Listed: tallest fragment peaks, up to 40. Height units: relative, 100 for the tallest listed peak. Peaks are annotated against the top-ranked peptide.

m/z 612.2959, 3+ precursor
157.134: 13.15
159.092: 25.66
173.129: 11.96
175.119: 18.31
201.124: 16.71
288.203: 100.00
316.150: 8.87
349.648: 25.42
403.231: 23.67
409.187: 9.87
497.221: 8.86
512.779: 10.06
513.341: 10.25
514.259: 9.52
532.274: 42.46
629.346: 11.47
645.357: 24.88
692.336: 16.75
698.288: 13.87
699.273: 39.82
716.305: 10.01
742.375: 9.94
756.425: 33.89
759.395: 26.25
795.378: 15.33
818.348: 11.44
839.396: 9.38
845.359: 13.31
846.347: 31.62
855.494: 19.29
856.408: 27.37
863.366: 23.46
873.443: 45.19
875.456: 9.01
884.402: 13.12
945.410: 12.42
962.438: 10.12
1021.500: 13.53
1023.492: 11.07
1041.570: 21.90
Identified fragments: {"y1 +R": 175.119, "y2 +L": 288.203, "y3 +D": 403.231, "y4 +E": 532.274, "y5 +L": 645.357, "y6 +N": 759.395, "y7 +N": 873.443, "b6": 716.305, "b7 +F": 863.366, "b8 +V": 962.438, "y4-18": 514.259, "y6-17": 742.375, "b6-18": 698.288, "b6-17": 699.273, "b6-18^2": 349.648, "b7-18": 845.359, "b7-17": 846.347, "b8-17": 945.410}
Shortlist: {"QFTHSDFVNNLEDLR": "99%"}
Mass error: +0.7 ppm; Matched intensity: 59%; Cleavages seen: 9 of 14; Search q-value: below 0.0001

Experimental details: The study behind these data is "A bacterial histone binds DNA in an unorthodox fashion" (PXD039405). Experimental condition: organism: Bdellovibrio bacteriovorus; material: cells; extract: whole cell extract; method: Q Exactive, HCD, 120 min gradient. Cleaved with trypsin. Fragmentation was done with HCD.